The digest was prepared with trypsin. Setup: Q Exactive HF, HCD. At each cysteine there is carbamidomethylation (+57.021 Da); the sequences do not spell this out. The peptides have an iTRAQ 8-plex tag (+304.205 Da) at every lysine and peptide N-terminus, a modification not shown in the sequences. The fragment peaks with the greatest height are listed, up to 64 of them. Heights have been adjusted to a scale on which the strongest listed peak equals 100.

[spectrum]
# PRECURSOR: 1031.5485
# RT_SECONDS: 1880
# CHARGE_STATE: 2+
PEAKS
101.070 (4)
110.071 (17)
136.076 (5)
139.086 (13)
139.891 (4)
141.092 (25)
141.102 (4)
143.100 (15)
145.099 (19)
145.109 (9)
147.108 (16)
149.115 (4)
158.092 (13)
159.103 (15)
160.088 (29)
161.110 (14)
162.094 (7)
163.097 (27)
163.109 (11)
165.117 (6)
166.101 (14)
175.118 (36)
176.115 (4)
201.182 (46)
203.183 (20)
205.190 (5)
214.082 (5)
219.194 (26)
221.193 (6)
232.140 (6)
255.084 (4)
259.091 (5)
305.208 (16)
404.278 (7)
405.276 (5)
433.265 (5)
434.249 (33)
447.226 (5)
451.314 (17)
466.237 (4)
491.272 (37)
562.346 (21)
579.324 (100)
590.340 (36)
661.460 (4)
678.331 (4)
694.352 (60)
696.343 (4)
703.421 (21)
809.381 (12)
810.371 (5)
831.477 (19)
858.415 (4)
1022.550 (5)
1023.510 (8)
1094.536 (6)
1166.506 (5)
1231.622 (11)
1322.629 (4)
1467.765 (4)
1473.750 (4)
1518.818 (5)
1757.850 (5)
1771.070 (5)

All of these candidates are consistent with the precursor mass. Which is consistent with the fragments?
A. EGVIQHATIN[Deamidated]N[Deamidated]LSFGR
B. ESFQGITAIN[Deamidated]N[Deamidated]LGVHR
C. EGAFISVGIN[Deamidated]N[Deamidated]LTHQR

EGVIQHATIN[Deamidated]N[Deamidated]LSFGR, option A.

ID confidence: confident, 99%
Fragment assignments:
* 579.324 = y5
* 694.352 = y6
* 491.272 = b2
* 175.118 = y1
* 590.340 = b3
* 434.249 = b1
* 562.346 = a3
* 703.421 = b4
* 831.477 = b5
* 110.071 = imm(H)
* 305.208 = whole tag
* 158.092 = y1-NH3
* 809.381 = y7
* 1231.622 = y11
* 1023.510 = y9
* 232.140 = y2
* 1094.536 = y10
* 1022.550 = parent-H2O++
* 101.070 = imm(Q)
* 466.237 = y4